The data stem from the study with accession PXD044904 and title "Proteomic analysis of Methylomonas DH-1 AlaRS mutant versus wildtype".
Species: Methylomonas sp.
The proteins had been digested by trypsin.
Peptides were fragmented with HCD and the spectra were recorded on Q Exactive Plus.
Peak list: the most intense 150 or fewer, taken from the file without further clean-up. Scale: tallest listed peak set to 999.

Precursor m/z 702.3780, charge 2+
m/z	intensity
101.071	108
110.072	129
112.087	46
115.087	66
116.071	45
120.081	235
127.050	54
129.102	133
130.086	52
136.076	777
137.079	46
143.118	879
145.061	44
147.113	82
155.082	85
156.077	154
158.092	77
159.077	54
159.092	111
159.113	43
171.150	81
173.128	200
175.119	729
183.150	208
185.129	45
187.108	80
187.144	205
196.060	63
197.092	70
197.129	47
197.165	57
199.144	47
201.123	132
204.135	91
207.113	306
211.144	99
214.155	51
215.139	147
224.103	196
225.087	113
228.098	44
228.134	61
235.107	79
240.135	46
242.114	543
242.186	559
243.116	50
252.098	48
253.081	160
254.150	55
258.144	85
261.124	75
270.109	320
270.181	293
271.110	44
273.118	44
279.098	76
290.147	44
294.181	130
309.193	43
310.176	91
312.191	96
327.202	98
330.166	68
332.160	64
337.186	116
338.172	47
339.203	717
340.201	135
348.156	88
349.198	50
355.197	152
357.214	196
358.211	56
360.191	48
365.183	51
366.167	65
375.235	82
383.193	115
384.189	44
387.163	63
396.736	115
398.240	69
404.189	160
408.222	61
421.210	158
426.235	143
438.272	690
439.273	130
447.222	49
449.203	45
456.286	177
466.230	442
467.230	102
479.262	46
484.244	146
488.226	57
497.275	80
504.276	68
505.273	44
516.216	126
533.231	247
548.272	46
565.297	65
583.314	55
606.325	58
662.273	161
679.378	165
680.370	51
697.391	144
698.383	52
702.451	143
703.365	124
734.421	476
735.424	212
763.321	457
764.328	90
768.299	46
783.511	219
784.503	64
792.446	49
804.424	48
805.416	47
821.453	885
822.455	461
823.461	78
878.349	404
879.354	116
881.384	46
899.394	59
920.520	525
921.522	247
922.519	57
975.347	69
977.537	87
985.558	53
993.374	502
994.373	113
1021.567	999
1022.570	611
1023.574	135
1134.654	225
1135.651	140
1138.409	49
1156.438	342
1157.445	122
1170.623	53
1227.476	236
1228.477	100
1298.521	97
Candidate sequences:
- [Carbamidomethyl]-DPITVSPYVTVR (uncertain, 55%)
- D[Carbamidomethyl]PITVSPYVTVR (outside chance, 10%)
These differ only in where the modification sits.
Labelled peaks (first sequence): 175.12 y1; 375.24 y3; 734.42 y6; 821.45 y7; 920.52 y8; 1021.57 y9; 1134.65 y10; 270.11 b2; 383.19 b3; 484.24 b4; 583.31 b5; 158.09 y1-NH3; 358.21 y3-NH3; 804.42 y7-NH3; 252.10 b2-H2O; 365.18 b3-H2O; 466.23 b4-H2O; 565.30 b5-H2O; 145.06 a1; 242.11 a2; 355.20 a3; 294.18 int PIT-H2O; 312.19 int PIT; 348.16 int SPY; 360.19 int PYV; 447.22 int VSPY; 112.09 imm(R-NH3); 136.08 imm(Y); 137.08 imm(Y)+i; 243.12 a2+i; 271.11 b2+i; 467.23 b4-H2O+i; 735.42 y6+i; 822.46 y7+i; 823.46 y7+2i; 921.52 y8+i; 922.52 y8+2i; 1022.57 y9+i; 1023.57 y9+2i; 1135.65 y10+i